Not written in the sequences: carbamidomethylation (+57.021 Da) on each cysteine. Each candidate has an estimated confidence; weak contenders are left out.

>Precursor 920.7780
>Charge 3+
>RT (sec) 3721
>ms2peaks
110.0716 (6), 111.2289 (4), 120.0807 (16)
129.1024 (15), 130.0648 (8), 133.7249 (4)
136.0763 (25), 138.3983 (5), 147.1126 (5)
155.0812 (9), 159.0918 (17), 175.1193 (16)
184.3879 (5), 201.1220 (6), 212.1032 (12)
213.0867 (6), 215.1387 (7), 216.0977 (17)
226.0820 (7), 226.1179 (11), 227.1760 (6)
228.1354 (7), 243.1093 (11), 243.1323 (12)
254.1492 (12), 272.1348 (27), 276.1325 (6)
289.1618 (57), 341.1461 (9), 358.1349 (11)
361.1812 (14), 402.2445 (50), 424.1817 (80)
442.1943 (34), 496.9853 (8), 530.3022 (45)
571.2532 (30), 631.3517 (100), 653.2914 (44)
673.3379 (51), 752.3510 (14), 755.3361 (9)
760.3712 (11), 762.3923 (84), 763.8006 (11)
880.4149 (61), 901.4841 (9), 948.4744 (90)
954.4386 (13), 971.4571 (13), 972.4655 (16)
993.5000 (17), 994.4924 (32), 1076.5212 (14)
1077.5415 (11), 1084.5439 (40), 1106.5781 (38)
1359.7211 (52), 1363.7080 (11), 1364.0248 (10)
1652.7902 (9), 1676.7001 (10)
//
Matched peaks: [(175.1193, "y1"), (289.1618, "y2"), (402.2445, "y3"), (530.3022, "y4"), (631.3517, "y5"), (762.3923, "y6"), (948.4744, "y7"), (1076.5212, "y8"), (653.2914, "y10++"), (972.4655, "y16++"), (673.3379, "b6"), (760.3712, "b7"), (971.4571, "b10"), (1084.5439, "b11"), (272.1348, "y2-NH3"), (954.4386, "b10-NH3"), (155.0812, "internal GP"), (212.1032, "internal GPG"), (215.1387, "internal LE-CO"), (226.1179, "internal PQ"), (227.1760, "internal LL"), (228.1354, "internal IN"), (243.1093, "internal NQ"), (243.1323, "internal LE"), (276.1325, "internal QF"), (358.1349, "internal DNQ"), (120.0807, "imm F"), (159.0918, "imm W")]
ID: SPQFNVSGPGLLEEDNQWMTQINR
Probability: 98%
Alternative assignments: none
Chemical formula: C119H182N34O40S
Calculated mass: 2759.2973 Da
Share of listed intensity explained: 57%
Protein: N-terminal EF-hand calcium-binding protein 1 (NECAB1, Q8N987)
Position in protein: 197-220
Protein's organism: Homo sapiens
Neutral mass: 2759.312 Da
Residues whose order the peaks leave open: S1-V6, P9-G10, L12-E14, D15-N16

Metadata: This sample is of Homo sapiens origin. Fragmented using HCD.